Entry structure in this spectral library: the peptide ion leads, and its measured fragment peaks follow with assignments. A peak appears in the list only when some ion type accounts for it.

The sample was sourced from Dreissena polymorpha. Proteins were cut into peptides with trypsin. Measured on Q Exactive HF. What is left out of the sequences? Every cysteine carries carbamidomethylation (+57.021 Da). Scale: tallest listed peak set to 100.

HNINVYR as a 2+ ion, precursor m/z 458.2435
[
m/z 778.418 (19) y6
m/z 761.392 (2) y6-NH3
m/z 664.378 (13) y5
m/z 551.292 (6) y4
m/z 534.267 (1) y4-NH3
m/z 449.731 (4) precursor-NH3 2+
m/z 437.250 (1) y3
m/z 365.190 (1) b3
m/z 347.181 (2) b3-H2O
m/z 342.177 (3) NIN internal
m/z 338.180 (1) y2
m/z 327.204 (1) INV internal
m/z 321.155 (3) y2-NH3
m/z 252.108 (11) b2
m/z 235.083 (4) b2-NH3
m/z 228.134 (4) NI internal
m/z 224.113 (3) a2
m/z 200.140 (2) NI-CO internal
m/z 175.119 (15) y1
m/z 158.092 (3) y1-NH3
m/z 136.075 (6) imm. Y
m/z 112.088 (1) imm. R-NH3
m/z 110.072 (100) imm. H
m/z 86.097 (8) imm. L/I
m/z 72.082 (6) imm. V
]
Match confidence: 0.99

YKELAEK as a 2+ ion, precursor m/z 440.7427
[
m/z 717.414 (3) y6
m/z 589.319 (15) y5
m/z 571.311 (7) y5-H2O
m/z 460.277 (8) y4
m/z 421.206 (2) b3
m/z 350.699 (3) y6-NH3 2+
m/z 347.193 (3) y3
m/z 276.156 (3) y2
m/z 275.139 (3) b2-NH3
m/z 258.144 (8) y2-H2O
m/z 147.113 (18) y1
m/z 136.076 (42) imm. Y
m/z 130.086 (17) y1-NH3
m/z 129.102 (100) y1-H2O
m/z 102.055 (5) imm. E
m/z 101.108 (2) imm. K
m/z 86.097 (17) imm. L/I
m/z 84.081 (42) imm. K-NH3
m/z 84.045 (10) imm. E-H2O
]
Match confidence: 0.99

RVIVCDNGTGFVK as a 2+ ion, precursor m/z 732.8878
[
m/z 1318.649 (8) b12
m/z 1290.656 (27) y12-H2O
m/z 1219.587 (48) b11
m/z 1191.596 (39) y11-H2O
m/z 1072.522 (66) b10
m/z 1055.488 (7) b10-NH3
m/z 1044.523 (7) a10
m/z 914.454 (24) b8
m/z 857.443 (18) b7
m/z 743.396 (31) b6
m/z 724.374 (21) precursor-NH3 2+
m/z 722.383 (7) y7
m/z 527.758 (6) b10-H2O 2+
m/z 468.330 (20) b4
m/z 457.729 (7) b8 2+
m/z 429.225 (9) b7 2+
m/z 375.133 (7) VCD internal
m/z 369.261 (13) b3
m/z 276.066 (24) CD internal
m/z 260.107 (22) VC internal
m/z 246.182 (35) y2
m/z 228.172 (6) y2-H2O
m/z 147.113 (77) y1
m/z 133.043 (35) imm. C(cam)
m/z 130.087 (46) y1-NH3
m/z 129.103 (100) y1-H2O
m/z 120.081 (85) imm. F
]
Match confidence: 0.99

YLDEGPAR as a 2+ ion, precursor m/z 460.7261
[
m/z 757.383 (8) y7
m/z 644.297 (34) y6
m/z 529.271 (19) y5
m/z 511.263 (1) y5-H2O
m/z 400.227 (20) y4
m/z 383.202 (5) y4-NH3
m/z 343.208 (2) y3
m/z 326.182 (2) y3-NH3
m/z 277.154 (4) b2
m/z 249.159 (36) a2
m/z 246.155 (1) y2
m/z 175.118 (14) y1
m/z 158.092 (2) y1-NH3
m/z 136.075 (100) imm. Y
m/z 129.113 (2) imm. R
m/z 112.087 (1) imm. R-NH3
m/z 102.055 (2) imm. E
m/z 86.097 (41) imm. L/I
m/z 84.045 (2) imm. E-H2O
m/z 70.066 (12) imm. P
]
Match confidence: 0.99

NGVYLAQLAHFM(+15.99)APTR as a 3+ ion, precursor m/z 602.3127
[
m/z 1059.534 (18) y9
m/z 995.539 (25) y9-CH4SO
m/z 946.455 (42) y8
m/z 882.454 (41) y8-CH4SO
m/z 875.416 (33) y7
m/z 811.418 (38) y7-CH4SO
m/z 767.893 (12) y13 2+
m/z 738.361 (31) y6
m/z 674.366 (31) y6-CH4SO
m/z 629.824 (31) y11 2+
m/z 597.822 (14) y11-CH4SO 2+
m/z 591.293 (15) y5
m/z 585.795 (15) y10-NH3 2+
m/z 585.297 (5) y10-H2O 2+
m/z 530.271 (13) y9 2+
m/z 527.292 (17) y5-CH4SO
m/z 473.731 (6) y8 2+
m/z 444.256 (14) y4
m/z 438.212 (18) y7 2+
m/z 426.273 (5) LAQL internal
m/z 406.214 (13) y7-CH4SO 2+
m/z 373.218 (13) y3
m/z 348.191 (11) YLA internal
m/z 313.185 (29) LAQ internal
m/z 277.155 (32) YL internal
m/z 271.140 (74) b3
m/z 254.113 (25) b3-NH3
m/z 253.129 (12) b3-H2O
m/z 249.159 (41) YL-CO internal
m/z 200.103 (22) AQ internal
m/z 185.129 (7) LA internal
m/z 175.119 (35) y1
m/z 172.072 (100) b2
m/z 158.092 (6) y1-NH3
m/z 144.077 (27) a2
m/z 136.076 (96) imm. Y
]
Match confidence: 0.99

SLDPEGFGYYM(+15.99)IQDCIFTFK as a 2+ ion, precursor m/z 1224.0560
[
m/z 1905.853 (13) y15
m/z 1701.752 (67) y13
m/z 1637.761 (81) y13-CH4SO
m/z 1481.681 (61) y11
m/z 1417.675 (72) y11-CH4SO
m/z 1318.604 (52) y10
m/z 1171.583 (64) y9
m/z 1058.503 (90) y8
m/z 1041.475 (20) y8-NH3
m/z 966.427 (17) b9
m/z 930.435 (56) y7
m/z 815.420 (71) y6
m/z 803.354 (17) b8
m/z 785.344 (15) b8-H2O
m/z 746.331 (50) b7
m/z 655.383 (15) y5
m/z 651.278 (19) PEGFGY internal
m/z 599.263 (14) b6
m/z 542.302 (100) y4
m/z 431.190 (37) PEGF internal
m/z 395.229 (75) y3
m/z 342.128 (35) DPE internal
m/z 316.151 (15) b3
m/z 294.180 (63) y2
m/z 284.124 (98) PEG internal
m/z 227.101 (85) PE internal
m/z 213.086 (18) DP internal
m/z 201.123 (38) b2
m/z 199.107 (35) PE-CO internal
m/z 173.128 (65) a2
]
Match confidence: 0.99